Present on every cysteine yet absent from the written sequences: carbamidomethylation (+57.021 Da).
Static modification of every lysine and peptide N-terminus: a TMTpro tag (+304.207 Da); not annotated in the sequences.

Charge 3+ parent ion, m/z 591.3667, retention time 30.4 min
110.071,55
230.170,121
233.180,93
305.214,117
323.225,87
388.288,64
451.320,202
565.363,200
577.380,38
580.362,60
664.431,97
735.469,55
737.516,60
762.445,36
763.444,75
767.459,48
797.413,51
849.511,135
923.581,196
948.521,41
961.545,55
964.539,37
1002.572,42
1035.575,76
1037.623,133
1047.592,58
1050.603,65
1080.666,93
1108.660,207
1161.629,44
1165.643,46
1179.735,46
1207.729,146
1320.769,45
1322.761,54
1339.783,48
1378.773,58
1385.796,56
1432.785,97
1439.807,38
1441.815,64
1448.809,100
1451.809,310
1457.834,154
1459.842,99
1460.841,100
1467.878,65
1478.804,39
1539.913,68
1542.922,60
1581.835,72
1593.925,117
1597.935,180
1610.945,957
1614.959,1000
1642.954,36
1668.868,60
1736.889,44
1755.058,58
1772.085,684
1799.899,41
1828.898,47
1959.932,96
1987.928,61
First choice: KADNAVNK - 99%
Mods: only the fixed ones | Formula: C59[13C]21H137N15[15N]6O22 | Theoretical neutral mass: 1771.0774 Da | Precursor error: +0.5 ppm | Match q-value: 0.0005 | Residues the ladder does not order: none
Ion assignments:
| m/z | ion |
|---|---|
| 451.32 | y1 +K |
| 565.36 | y2 +N |
| 664.43 | y3 +V |
| 735.47 | y4 +A |
| 849.51 | y5 +N |
| 964.54 | y6 +D |
| 1035.58 | y7 +A |
| 737.52 | b1 +K |
| 923.58 | b3 +AD |
| 1037.62 | b4 +N |
| 1108.66 | b5 +A |
| 1207.73 | b6 +V |
| 1080.67 | a5 |
| 1179.74 | a6 |
| 1772.09 | precursor |
| 305.21 | intact tag |

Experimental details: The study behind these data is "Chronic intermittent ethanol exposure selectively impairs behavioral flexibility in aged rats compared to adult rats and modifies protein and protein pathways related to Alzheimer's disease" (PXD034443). The sample was obtained from Rattus norvegicus. Conditions of this sample: material: hippocampus; time: aged (70 weeks old at start); tmt mix: ethanol gavage and water gavage rats; fraction: 10. Digestion of the proteins employed trypsin. Instrument for these spectra: Q Exactive HF.